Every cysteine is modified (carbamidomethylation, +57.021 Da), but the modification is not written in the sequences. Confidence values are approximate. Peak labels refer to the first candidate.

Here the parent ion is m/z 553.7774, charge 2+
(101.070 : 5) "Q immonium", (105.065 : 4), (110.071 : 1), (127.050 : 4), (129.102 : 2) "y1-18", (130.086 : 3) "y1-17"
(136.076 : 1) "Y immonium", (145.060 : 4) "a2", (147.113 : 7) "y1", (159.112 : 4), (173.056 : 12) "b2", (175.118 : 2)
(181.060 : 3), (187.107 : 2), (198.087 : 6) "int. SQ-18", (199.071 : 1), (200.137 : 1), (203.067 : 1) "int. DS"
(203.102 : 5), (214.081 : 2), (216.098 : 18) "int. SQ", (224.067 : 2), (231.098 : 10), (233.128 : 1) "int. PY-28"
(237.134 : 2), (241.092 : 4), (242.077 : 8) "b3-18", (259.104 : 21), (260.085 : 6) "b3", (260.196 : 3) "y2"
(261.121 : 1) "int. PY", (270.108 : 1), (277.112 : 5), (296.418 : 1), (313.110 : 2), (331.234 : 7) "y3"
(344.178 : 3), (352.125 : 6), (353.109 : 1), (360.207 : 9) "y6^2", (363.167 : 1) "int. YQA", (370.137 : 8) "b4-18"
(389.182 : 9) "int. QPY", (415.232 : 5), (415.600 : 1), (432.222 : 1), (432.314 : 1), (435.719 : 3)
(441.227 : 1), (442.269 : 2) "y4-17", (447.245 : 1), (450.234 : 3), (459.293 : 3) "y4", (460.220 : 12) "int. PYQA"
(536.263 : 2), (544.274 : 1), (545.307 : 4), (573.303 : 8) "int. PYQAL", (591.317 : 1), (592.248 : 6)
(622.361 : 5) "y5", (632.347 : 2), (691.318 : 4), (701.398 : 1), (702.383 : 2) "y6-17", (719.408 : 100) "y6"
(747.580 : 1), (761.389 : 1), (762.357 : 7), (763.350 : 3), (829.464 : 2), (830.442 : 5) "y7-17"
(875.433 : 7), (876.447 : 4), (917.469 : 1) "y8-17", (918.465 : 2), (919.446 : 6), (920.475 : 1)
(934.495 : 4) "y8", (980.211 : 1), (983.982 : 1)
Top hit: GDSQPYQALK (0.99)
PTMs: none; Chemical formula: C48H75N13O17; Calculated mass: 1105.5404 Da; Mass error: -0.1 ppm; Matched intensity: 61%; Cleavages seen: 8 of 9

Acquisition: Conditions of this sample: run type: standard. Fragmentation by HCD. Source: synthetic peptides.